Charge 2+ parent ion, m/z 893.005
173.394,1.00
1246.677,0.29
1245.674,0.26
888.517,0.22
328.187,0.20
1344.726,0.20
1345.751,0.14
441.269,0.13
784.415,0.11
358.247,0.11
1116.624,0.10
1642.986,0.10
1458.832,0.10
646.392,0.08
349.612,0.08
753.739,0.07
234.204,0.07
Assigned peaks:
328.187: b3
441.269: b4
646.392: y6
784.415: b7
888.517: y8
1116.624: y10
1245.674: y11
1246.677: y11 M+1
1344.726: y12
First choice: DVILVEDIIESGLTLR [90%]
Modified residues: none | Calculated monoisotopic mass: 1783.9931 Da | Share of listed intensity explained: 49% | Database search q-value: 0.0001 | Species: Ferrimicrobium acidiphilum | Precursor neutral mass: 1783.995 Da | Stretches of unproven order: D1-I3, I9-E10, S11-R16

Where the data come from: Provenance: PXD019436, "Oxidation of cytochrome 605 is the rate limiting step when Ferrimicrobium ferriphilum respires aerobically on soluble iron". Sampled organism(s): Ferrimicrobium acidiphilum DSM 19497. The protease here was trypsin. Instrument used: Orbitrap Fusion. Fragmentation used: HCD.